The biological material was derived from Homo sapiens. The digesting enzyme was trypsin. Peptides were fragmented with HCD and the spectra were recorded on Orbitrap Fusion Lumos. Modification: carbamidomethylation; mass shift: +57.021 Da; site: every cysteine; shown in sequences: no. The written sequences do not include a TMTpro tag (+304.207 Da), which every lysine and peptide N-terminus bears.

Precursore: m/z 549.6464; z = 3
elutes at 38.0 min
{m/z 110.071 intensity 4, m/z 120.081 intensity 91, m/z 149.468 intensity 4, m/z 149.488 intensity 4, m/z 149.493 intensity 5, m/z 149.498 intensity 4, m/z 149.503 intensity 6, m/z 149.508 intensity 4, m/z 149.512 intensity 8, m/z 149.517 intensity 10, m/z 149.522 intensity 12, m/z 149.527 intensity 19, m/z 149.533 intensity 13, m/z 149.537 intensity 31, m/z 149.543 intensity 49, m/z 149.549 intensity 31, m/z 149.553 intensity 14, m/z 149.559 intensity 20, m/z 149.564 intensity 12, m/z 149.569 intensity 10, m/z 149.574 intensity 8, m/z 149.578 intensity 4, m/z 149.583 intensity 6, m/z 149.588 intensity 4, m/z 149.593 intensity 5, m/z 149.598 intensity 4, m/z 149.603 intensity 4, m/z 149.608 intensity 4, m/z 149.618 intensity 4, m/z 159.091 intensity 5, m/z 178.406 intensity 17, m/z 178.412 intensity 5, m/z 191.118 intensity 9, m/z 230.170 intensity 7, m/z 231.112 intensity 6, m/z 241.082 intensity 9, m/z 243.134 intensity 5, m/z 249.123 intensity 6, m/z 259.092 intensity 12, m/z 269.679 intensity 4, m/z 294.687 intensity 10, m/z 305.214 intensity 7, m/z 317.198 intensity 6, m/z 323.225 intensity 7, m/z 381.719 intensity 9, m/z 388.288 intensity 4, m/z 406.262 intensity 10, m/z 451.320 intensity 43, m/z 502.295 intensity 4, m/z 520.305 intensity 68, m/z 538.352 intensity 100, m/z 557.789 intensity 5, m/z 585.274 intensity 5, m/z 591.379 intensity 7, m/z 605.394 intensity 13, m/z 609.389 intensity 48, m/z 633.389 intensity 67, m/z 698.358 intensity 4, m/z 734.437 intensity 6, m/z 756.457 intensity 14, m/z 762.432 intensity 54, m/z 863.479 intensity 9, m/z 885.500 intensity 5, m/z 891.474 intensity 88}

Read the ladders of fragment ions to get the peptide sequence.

Precursor m/z 549.6464, charge 3+, neutral mass 1645.917 Da.

For the y series, read from the C-terminus and start from water plus a proton (19.018):
y1 451.320: +432.302 = K(+304.21)
y2 538.352: +87.032 = S
y3 609.389: +71.037 = A
y4 756.457: +147.068 = F
y5 885.500: +129.043 = E
Between the last y ion and the whole peptide (MH+): 761.42 = an open gap

The b series is read from the N-terminus and starts from a proton (1.007):
b1 406.262: +405.255 = T with the terminal +304.21
b2 520.305: +114.043 = N
b3 633.389: +113.084 = L/I
b4 762.432: +129.043 = E
b5 891.474: +129.042 = E

The matching peptide is TNLEEFASK; 1645.917 Da is its calculated mass. Caveat: nothing in these steps tells L from I.

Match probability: 99%
Peak labels: {"538.352": "y2", "120.081": "imm F", "891.474": "b5", "520.305": "b2", "633.389": "b3", "762.432": "b4", "609.389": "y3", "451.320": "y1", "756.457": "y4", "605.394": "a3", "259.092": "EE internal", "406.262": "b1", "241.082": "EE-H2O internal", "863.479": "a5", "305.214": "whole tag", "591.379": "y3-H2O", "734.437": "a4", "885.500": "y5", "243.134": "LE internal", "269.679": "y2²⁺", "502.295": "b2-H2O"}